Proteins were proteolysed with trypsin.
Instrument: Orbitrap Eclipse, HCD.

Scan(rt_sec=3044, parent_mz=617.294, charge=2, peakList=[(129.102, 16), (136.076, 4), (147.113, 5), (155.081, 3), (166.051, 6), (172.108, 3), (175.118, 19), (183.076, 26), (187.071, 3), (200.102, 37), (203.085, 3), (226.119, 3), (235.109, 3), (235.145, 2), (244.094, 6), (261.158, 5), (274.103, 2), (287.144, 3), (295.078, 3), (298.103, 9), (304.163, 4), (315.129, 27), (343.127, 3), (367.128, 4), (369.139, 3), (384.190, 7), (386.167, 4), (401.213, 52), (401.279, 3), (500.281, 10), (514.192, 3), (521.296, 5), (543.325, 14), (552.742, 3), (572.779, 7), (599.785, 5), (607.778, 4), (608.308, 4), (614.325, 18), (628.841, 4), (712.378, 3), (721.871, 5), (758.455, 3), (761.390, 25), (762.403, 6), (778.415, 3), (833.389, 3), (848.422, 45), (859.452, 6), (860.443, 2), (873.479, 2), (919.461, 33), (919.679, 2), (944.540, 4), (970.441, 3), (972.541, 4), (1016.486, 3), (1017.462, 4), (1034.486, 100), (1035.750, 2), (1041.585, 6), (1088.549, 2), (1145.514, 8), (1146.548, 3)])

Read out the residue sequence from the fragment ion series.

The 2+ precursor at m/z 617.294 corresponds to a neutral mass of 1232.573 Da.

y series, reading in from the C-terminus, initial value water plus a proton (19.018):
y1 175.118: +156.100 = R
y2 304.163: +129.045 = E
y3 401.213: +97.050 = P
y4 500.281: +99.068 = V
y5 614.325: +114.044 = N
y6 761.390: +147.065 = F
y7 848.422: +87.032 = S
y8 919.461: +71.039 = A
y9 1034.486: +115.025 = D
What is left from the last y ion to MH+: 199.09 = a gap that may be A + Q (this step gives no order)

b-ion ladder, read starting at the N-terminus, from a single proton (1.007):
b2 200.102: +199.095 = a gap that may be A + Q (this step gives no order)
b3 315.129: +115.027 = D
b4 386.167: +71.038 = A

Putting the steps together: (199.095 Da)DASFNVPER. This is not a full sequence.

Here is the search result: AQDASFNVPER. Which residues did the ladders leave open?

AQ weighs 199.096, for the gap of 199.095.
Total: 1232.579 Da calculated, 1232.573 Da from the precursor.

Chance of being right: 99%
Identified fragments:
- 172.108: a2
- 175.118: y1
- 183.076: b2-NH3
- 187.071: internal DA
- 200.102: b2
- 235.109: internal SF
- 244.094: internal QD
- 274.103: internal DAS
- 298.103: b3-NH3
- 304.163: y2
- 315.129: b3
- 369.139: b4-NH3
- 384.190: y3-NH3
- 386.167: b4
- 401.213: y3
- 500.281: y4
- 614.325: y5
- 761.390: y6
- 848.422: y7
- 919.461: y8
- 1016.486: y9-H2O
- 1017.462: y9-NH3
- 1034.486: y9
- 1145.514: y10-NH3